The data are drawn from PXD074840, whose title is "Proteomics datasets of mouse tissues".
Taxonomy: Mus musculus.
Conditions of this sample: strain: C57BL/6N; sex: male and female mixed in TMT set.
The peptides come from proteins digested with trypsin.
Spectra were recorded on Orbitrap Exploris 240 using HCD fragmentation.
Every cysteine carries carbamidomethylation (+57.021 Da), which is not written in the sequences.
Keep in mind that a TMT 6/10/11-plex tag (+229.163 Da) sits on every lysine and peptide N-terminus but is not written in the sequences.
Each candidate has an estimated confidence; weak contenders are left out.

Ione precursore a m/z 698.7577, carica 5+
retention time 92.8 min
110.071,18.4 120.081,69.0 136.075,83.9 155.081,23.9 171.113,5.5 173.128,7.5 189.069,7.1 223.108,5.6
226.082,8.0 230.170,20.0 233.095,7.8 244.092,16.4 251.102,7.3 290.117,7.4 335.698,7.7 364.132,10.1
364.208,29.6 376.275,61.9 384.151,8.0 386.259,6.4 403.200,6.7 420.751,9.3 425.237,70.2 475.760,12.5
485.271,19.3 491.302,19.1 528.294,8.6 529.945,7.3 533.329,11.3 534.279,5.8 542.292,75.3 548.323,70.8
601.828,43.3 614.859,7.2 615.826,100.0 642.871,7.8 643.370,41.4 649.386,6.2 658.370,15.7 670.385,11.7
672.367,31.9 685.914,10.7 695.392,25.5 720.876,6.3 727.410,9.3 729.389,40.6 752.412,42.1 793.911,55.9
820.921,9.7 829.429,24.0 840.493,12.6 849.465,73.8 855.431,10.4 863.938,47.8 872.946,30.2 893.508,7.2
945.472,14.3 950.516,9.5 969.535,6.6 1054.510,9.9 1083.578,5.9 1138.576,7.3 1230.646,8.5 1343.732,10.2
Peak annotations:
376.28  y1 +K
491.30  y2 +D
548.32  y3 +G
695.39  y4 +F
752.41  y5 +G
849.47  y6 +P
425.24  y6^2+
950.52  y7 +T
475.76  y7^2+
1138.58  y9 +GM
386.26  b2 +GV
533.33  b3 +F
670.39  b4 +H
335.70  b4^2+
727.41  b5 +G
364.21  b5^2+
840.49  b6 +I
420.75  b6^2+
969.54  b7 +E
485.27  b7^2+
1083.58  b8 +N
542.29  b8^2+
1230.65  b9 +F
615.83  b9^2+
1343.73  b10 +I
672.37  b10^2+
729.39  b11^2+ +N
793.91  b12^2+ +E
829.43  b13^2+ +A
872.95  b14^2+ +S
720.88  b11-17^2+
820.92  b13-17^2+
863.94  b14-18^2+
945.47  b15-18^2+
1054.51  b17-18^2+
155.08  internal PG
171.11  internal GI
189.07  internal GM
223.11  internal SY-28
226.08  internal EN-18
233.10  internal MT
244.09  internal EN
251.10  internal SY
290.12  internal GMT
403.20  internal LGMT
110.07  immonium H
120.08  immonium F
136.08  immonium Y
230.17  intact tag
Shortlist:
1) GVFHGIENFINEASYMSILGMTPGFGDK (very high, 99%)
Modifications: only the fixed ones; Intensity explained: 87%; Cleavages seen: 21 of 27; Source protein: Glutamate dehydrogenase 1, mitochondrial (Glud1, P26443); Protein positions: 275-302; Observed mass: 3488.752 Da; Order taken from the database: G1-V2, Y15-L19, G20-M21